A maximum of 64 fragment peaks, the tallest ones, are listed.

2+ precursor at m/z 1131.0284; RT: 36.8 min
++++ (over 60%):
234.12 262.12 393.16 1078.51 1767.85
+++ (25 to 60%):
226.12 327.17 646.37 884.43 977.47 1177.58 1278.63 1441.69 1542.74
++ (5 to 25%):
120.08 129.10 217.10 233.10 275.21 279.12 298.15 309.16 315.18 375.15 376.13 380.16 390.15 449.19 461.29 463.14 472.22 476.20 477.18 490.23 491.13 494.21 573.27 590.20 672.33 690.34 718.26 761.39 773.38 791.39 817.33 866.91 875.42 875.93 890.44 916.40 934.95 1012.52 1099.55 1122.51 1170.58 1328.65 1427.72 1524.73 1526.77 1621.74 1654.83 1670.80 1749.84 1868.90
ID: NFMTPQTYTVTSEDGQWKK
Probability: 0.99
Formula: C100H149N25O33S; Calculated monoisotopic mass: 2260.0470 Da; Matched intensity: 81%; Bond coverage: 15 of 18; Precursor neutral mass: 2260.042 Da; Stretches of unproven order: N1-F2, G15-Q16
Assigned peaks: 275.21 y2, 461.29 y3, 646.37 y5, 761.39 y6, 890.44 y7, 977.47 y8, 1078.51 y9, 1177.58 y10, 1278.63 y11, 1441.69 y12, 1542.74 y13, 1670.80 y14, 1767.85 y15, 884.43 y15(2+), 1868.90 y16, 934.95 y16(2+), 262.12 b2, 393.16 b3, 494.21 b4, 129.10 y1-H2O, 1524.73 y13-H2O, 1749.84 y15-H2O, 875.42 y15-H2O(2+), 375.15 b3-H2O, 376.13 b3-NH3, 476.20 b4-H2O, 477.18 b4-NH3, 234.12 a2, 1122.51 precursor-NH3(2+), 226.12 internal PQ, 233.10 internal MT, 279.12 internal FM, 309.16 internal TPQ-H2O, 315.18 internal WK, 327.17 internal TPQ, 380.16 internal FMT, 490.23 internal PQTY, 690.34 internal PQTYTV, 120.08 immonium F, 875.93 y15-H2O(2+) iso1

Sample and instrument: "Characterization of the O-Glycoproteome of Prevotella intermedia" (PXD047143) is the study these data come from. Species sampled: Prevotella intermedia ATCC 25611 = DSM 20706. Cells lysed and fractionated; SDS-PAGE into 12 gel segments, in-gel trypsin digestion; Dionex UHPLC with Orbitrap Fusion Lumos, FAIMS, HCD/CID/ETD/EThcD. Experimental condition: strain: ATCC 25611. Proteins were subjected to digestion with trypsin. Spectra were acquired on Orbitrap Fusion Lumos.